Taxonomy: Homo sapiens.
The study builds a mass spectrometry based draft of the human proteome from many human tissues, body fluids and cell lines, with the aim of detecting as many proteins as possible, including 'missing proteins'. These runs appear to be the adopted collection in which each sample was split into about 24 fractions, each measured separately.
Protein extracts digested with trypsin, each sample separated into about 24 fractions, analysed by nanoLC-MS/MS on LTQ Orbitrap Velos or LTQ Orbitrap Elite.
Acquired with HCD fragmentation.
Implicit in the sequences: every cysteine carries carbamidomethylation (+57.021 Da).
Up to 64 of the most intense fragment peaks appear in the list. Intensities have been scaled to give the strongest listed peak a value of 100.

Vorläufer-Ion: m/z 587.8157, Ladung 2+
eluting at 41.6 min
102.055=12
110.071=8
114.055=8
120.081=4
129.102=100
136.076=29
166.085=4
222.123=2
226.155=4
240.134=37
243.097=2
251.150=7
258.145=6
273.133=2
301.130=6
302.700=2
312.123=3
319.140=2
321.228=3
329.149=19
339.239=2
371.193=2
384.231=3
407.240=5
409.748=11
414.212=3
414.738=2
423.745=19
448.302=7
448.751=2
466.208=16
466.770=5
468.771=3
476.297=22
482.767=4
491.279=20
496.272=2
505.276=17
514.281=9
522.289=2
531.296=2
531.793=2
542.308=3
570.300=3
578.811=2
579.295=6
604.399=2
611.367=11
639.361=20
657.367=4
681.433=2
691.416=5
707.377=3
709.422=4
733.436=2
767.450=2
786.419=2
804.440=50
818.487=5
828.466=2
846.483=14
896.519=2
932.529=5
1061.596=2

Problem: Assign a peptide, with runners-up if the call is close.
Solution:
#1 (+42.01)-AEKPKLHYF (confidence 0.99)

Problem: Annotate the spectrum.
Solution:
804.440  y6
240.134  internal EK-H2O
136.076  Y immonium
476.297  internal PKLH
639.361  internal PKLHY
423.745  b7²⁺
329.149  y2
505.276  b8²⁺
466.208  y3
846.483  b7
102.055  E immonium
110.071  H immonium
114.055  b1
251.150  internal LH
301.130  internal HY
579.295  y4
258.145  internal EK
932.529  y7
466.770  y7²⁺
818.487  a7
691.416  b6-H2O
226.155  internal KP
120.081  F immonium
166.085  y1
709.422  b6
707.377  y5
542.308  internal KLHY
414.212  internal LHY
578.811  parent-H2O²⁺
243.097  b2
273.133  internal HY-CO
339.239  internal PKL
531.793  y8²⁺ 13C
828.466  b7-H2O
681.433  a6
522.289  y8-H2O²⁺
414.738  b7-H2O²⁺
531.296  y8²⁺
371.193  b3
496.272  b8-H2O²⁺

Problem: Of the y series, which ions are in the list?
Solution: y1, y2, y3, y4, y5, y6, y7 and y8.